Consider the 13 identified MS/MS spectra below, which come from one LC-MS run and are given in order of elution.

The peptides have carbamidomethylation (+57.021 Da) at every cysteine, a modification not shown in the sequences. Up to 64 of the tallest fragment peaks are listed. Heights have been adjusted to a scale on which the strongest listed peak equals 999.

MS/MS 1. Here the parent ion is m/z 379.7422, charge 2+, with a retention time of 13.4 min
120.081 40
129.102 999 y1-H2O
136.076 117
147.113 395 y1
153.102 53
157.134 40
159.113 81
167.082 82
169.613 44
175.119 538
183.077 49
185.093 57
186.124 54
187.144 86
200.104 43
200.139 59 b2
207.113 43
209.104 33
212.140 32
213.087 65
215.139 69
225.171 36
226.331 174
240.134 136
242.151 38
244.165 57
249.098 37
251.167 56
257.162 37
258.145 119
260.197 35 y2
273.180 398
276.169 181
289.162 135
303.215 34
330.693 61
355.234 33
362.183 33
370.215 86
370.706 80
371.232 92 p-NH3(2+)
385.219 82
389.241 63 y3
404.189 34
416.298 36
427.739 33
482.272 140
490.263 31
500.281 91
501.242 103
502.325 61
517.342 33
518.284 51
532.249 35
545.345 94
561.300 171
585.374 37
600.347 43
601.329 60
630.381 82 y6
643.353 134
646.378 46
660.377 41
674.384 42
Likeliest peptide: KAAVELK 0.85; else QILSGLK 0.05
More than one peptide fits the precursor and some of the fragments.
PTMs: none
Error: +0.1 ppm
Share of listed intensity explained: 27%
Source protein: Meiosis regulator and mRNA stability factor 1 (Marf1, Q8VIG2)
Residues: 55-61
Neutral mass: 757.470 Da

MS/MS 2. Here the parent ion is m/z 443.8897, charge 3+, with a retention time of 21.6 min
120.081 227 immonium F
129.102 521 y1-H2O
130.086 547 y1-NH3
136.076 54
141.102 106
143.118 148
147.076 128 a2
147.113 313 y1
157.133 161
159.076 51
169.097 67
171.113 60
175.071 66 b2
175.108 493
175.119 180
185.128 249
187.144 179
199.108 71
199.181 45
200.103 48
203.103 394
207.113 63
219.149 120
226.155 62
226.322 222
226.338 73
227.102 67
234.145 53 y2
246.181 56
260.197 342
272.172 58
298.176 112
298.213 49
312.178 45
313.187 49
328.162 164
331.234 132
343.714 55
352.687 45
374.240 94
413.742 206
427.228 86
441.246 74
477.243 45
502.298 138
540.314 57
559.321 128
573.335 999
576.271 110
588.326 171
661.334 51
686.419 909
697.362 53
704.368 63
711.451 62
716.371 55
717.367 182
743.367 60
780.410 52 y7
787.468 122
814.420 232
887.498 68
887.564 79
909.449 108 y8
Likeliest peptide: SSFVEDKTTTSK 0.90
PTMs: none
Error: +1.0 ppm
Share of listed intensity explained: 20%
Neutral mass: 1328.647 Da
Apparently also in the isolation window: TTIAQQVK, charge 2, m/z 444.76; its peaks: 203.103 b2, 246.181 y2, 374.240 y3, 502.298 y4, 573.335 y5, 686.419 y6, 787.468 y7

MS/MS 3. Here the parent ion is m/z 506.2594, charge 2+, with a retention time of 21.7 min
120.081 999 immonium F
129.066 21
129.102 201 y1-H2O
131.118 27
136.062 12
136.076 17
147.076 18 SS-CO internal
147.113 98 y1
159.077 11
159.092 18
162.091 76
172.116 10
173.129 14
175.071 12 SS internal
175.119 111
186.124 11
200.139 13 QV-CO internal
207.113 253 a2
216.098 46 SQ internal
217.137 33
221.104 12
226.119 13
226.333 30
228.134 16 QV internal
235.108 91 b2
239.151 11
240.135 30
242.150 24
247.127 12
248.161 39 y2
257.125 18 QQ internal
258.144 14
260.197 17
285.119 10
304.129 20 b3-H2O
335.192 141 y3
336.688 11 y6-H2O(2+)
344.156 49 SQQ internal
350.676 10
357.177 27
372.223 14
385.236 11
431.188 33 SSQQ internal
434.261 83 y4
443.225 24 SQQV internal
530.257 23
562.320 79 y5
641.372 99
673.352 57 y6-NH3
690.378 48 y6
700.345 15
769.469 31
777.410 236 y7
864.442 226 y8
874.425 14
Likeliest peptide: FSSQQVSTK 0.99
PTMs: none
Error: +1.0 ppm
Share of listed intensity explained: 78%
Source protein: PC4 and SFRS1-interacting protein (Psip1, Q812D1)
Residues: 92-100
Neutral mass: 1010.504 Da

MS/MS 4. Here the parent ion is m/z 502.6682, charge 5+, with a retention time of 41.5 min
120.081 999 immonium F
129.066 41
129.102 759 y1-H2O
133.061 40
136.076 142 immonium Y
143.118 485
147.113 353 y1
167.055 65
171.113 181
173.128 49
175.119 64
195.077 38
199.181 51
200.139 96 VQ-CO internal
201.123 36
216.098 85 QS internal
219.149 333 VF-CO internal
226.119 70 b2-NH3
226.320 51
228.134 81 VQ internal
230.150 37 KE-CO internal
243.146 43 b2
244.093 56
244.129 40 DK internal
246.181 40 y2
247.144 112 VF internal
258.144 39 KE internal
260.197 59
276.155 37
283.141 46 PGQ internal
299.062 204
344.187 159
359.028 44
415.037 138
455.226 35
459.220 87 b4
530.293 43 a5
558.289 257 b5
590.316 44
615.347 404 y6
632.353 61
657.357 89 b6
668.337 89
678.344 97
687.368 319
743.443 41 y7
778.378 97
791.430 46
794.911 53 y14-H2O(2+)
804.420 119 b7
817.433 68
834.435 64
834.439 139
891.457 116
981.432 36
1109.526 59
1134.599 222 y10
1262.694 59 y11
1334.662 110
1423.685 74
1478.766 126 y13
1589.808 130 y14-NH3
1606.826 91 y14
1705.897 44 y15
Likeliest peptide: NKESVVFVQTDKPMYKPGQSVK 0.99
PTMs: none
Error: -0.0 ppm
Share of listed intensity explained: 61%
Neutral mass: 2508.305 Da

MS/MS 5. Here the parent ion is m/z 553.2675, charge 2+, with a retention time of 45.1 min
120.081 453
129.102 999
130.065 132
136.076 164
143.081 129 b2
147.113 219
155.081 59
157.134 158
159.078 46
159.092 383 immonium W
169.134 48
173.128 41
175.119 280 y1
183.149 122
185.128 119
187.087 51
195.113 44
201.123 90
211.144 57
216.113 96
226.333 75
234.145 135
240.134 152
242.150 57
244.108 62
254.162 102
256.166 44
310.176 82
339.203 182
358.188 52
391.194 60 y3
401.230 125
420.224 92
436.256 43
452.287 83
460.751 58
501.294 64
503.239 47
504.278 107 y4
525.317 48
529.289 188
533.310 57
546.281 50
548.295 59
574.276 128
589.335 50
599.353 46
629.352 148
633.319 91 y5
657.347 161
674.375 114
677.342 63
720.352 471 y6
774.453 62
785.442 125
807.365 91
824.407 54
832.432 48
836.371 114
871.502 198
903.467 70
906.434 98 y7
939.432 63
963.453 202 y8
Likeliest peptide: AAGWSELSER 0.99
PTMs: none
Error: +0.4 ppm
Share of listed intensity explained: 22%
Neutral mass: 1104.520 Da
Apparently also in the isolation window: RPFQQKPLQLWSK, charge 3, m/z 552.65; its peaks: 147.113 y1, 234.145 y2, 254.162 b2, 401.230 b3, 420.224 y3, 529.289 b4, 533.310 y4, 657.347 b5, 774.453 y6, 785.442 b6, 871.502 y7

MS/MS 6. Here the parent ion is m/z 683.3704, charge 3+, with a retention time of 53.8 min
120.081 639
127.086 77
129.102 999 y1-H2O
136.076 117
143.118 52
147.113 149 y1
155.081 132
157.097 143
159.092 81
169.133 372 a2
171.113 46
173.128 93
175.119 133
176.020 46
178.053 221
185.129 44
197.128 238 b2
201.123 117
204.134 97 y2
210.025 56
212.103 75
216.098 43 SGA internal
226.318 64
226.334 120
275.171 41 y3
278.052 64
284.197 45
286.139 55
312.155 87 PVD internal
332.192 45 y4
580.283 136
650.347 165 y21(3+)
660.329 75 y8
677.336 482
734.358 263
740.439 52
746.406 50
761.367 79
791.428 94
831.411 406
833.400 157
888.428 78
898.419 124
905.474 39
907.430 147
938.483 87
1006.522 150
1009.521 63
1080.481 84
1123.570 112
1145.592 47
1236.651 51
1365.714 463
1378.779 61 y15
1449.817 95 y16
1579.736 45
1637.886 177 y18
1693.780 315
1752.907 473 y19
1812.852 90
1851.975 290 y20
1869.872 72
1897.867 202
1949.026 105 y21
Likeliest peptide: VPVDGMAGPRPVVLSGPSGAGK 0.99
PTMs: none
Error: +0.5 ppm
Share of listed intensity explained: 36%
Source protein: Guanylate kinase (Guk1, A6HEY0)
Residues: 17-38
Neutral mass: 2047.089 Da

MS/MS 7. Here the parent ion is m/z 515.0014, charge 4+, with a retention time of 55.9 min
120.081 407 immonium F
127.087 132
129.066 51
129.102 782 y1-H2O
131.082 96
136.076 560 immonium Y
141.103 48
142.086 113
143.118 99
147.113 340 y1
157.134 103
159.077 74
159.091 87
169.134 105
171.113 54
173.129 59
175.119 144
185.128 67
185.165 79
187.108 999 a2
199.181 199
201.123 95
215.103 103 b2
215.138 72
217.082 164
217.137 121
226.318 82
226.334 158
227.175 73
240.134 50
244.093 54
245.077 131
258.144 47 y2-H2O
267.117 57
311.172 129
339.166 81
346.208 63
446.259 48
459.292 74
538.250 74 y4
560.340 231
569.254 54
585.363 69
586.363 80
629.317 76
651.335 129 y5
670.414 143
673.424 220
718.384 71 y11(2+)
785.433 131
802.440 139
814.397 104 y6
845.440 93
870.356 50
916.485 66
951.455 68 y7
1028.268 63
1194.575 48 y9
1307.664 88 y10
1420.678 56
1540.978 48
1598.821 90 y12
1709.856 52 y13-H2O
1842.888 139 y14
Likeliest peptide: DVDEYKLKDHYLDFEK 0.99
PTMs: none
Error: -1.2 ppm
Share of listed intensity explained: 48%
Source protein: Pleckstrin and Sec7 domain containing 3 (Psd3, A0A8I5Y8H6)
Residues: 1211-1226
Neutral mass: 2055.976 Da
Apparently also in the isolation window: EGGLLTLAGAK, charge 2, m/z 515.30; its peaks: 244.093 b3, 346.208 y4, 459.292 y5, 560.340 y6, 673.424 y7

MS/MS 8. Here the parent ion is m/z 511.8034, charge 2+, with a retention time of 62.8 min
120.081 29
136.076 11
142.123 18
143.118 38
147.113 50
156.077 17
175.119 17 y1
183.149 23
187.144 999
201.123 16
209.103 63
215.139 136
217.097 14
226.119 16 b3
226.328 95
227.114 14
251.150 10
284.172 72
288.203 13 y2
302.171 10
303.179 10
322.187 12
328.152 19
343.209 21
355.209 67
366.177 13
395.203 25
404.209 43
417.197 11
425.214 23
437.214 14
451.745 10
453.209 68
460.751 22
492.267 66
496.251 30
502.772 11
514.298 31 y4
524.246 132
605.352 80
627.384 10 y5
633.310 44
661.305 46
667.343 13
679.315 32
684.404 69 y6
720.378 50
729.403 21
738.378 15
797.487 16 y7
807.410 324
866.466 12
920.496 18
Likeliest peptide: AGPLGLPEIR 0.90
PTMs: none
Error: +0.2 ppm
Share of listed intensity explained: 6%
Source protein: Phosphatase and actin regulator 1 (Phactr1, P62024)
Residues: 354-363
Neutral mass: 1021.592 Da

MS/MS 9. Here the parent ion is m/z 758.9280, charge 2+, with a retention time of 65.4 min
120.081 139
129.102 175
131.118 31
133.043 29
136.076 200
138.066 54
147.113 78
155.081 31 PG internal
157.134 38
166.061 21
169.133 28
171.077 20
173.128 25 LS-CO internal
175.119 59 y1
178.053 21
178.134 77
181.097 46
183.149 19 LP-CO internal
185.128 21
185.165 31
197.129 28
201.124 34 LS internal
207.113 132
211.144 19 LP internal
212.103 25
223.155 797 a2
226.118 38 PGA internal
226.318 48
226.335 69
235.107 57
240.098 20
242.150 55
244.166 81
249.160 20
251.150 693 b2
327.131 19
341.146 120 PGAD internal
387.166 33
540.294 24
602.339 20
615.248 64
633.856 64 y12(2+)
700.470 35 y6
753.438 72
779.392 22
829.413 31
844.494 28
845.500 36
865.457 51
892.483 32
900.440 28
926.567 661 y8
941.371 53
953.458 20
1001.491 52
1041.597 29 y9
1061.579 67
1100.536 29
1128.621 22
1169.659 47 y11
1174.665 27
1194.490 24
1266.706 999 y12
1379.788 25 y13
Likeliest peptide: HLPGADPELVLLSR 0.99
PTMs: none
Error: +0.3 ppm
Share of listed intensity explained: 62%
Neutral mass: 1515.841 Da
Apparently also in the isolation window: ALAFHPVEPVLVTASEDHTLK, charge 3, m/z 758.74; its peaks: 147.113 y1, 185.128 b2, 540.294 b5, 865.457 b8, 900.440 y8, 1001.491 y9, 1061.579 b10, 1174.665 b11

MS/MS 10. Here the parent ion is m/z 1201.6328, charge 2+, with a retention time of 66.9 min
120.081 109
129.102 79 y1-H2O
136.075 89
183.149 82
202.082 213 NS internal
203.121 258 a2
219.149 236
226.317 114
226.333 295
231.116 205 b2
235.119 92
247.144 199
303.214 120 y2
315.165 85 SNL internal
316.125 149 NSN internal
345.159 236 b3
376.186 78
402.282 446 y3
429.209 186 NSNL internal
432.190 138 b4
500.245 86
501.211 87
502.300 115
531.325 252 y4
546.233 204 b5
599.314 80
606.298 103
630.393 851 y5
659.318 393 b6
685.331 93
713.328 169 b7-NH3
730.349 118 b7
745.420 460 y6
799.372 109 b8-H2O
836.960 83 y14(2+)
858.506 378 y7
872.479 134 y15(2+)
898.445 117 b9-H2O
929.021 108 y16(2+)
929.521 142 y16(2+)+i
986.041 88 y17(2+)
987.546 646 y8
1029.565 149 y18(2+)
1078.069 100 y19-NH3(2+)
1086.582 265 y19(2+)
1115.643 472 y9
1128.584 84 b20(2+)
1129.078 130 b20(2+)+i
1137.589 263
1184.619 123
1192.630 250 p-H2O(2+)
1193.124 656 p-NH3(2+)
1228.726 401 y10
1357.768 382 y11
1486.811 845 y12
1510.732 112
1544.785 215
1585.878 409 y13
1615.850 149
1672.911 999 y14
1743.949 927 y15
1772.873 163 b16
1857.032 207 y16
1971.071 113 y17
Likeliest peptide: MVNSNLASVEELKEIDVEVRK 0.99
PTMs: none
Error: -0.5 ppm
Share of listed intensity explained: 83%
Neutral mass: 2401.251 Da

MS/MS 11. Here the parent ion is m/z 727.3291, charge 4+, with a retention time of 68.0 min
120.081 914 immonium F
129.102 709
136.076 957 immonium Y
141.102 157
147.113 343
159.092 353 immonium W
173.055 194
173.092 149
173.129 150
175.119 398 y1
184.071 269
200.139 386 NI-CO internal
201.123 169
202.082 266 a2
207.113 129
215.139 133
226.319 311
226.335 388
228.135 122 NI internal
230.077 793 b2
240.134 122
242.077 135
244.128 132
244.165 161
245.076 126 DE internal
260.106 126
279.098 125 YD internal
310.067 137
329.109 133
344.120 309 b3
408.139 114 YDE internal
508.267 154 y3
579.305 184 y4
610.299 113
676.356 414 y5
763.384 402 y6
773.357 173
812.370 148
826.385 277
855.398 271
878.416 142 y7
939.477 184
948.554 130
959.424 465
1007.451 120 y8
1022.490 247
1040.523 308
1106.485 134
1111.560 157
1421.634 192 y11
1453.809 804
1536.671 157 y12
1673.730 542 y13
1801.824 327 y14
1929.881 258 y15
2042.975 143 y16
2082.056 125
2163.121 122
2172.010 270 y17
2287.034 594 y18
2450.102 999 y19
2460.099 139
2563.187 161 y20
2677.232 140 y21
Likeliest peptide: NDNIYDELQKHDREEEDSPAFWR 0.99
PTMs: none
Error: -1.0 ppm
Share of listed intensity explained: 56%
Source protein: Bis(5'-adenosyl)-triphosphatase (Fhit, Q9JIX3)
Residues: 110-132
Neutral mass: 2905.287 Da

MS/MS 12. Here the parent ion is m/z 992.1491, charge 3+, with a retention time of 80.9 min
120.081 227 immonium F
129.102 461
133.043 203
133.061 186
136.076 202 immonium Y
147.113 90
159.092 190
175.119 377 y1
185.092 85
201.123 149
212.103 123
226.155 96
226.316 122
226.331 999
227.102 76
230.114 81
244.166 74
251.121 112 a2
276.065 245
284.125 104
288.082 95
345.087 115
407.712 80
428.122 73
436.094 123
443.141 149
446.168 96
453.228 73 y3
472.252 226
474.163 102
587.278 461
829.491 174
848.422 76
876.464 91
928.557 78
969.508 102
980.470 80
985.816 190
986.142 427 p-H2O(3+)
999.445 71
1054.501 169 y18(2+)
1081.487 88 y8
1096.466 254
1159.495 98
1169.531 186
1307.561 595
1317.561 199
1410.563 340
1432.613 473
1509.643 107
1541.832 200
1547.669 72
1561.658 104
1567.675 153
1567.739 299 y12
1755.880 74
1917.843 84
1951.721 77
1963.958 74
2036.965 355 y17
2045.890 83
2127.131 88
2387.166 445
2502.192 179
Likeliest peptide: FMQTFVLAPEGSVPNKFYVHNDMFR 0.90
PTMs: none
Error: -1.7 ppm
Share of listed intensity explained: 20%
Source protein: G3BP stress granule assembly factor 2 (G3bp2, A0ABK0L449)
Residues: 125-149
Neutral mass: 2973.425 Da

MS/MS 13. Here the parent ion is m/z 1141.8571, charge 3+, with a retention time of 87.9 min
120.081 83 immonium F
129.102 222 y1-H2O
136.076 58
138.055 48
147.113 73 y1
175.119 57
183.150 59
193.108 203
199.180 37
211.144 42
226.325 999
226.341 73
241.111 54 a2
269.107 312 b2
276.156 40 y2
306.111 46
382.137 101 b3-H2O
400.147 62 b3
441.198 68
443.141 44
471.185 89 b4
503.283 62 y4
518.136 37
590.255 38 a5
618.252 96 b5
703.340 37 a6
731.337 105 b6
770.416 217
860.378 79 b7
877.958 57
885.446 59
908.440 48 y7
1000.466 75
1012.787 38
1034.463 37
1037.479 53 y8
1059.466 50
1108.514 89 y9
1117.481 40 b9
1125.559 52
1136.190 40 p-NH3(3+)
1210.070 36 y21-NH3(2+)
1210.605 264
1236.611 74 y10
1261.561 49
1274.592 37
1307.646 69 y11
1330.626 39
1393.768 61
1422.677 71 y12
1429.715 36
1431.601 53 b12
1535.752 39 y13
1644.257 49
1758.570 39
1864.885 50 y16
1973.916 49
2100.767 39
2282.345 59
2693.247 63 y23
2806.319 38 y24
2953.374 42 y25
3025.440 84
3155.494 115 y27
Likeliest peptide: HMMAFIEQEANEKAEEIDAKAEEEFNIEK 0.99
PTMs: none
Error: -4.4 ppm
Share of listed intensity explained: 43%
Neutral mass: 3422.549 Da

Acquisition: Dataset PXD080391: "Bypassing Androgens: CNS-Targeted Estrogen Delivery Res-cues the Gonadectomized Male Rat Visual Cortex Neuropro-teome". Sample: Rattus norvegicus. The study asks how androgen deprivation by orchiectomy changes the visual cortex proteome of male Brown Norway rats. It also tests whether brain-targeted estradiol delivery from DHED prodrug eye drops reverses these changes. The discovery comparison is intact (naive) versus orchiectomized rats, n=5 each; a second set compares orchiectomized rats given DHED or vehicle eye drops for 21 days. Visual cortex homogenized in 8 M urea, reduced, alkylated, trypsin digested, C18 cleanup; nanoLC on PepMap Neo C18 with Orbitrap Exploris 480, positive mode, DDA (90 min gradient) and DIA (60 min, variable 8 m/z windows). The proteins were cleaved with trypsin. Note that the instrument was Orbitrap Exploris 480.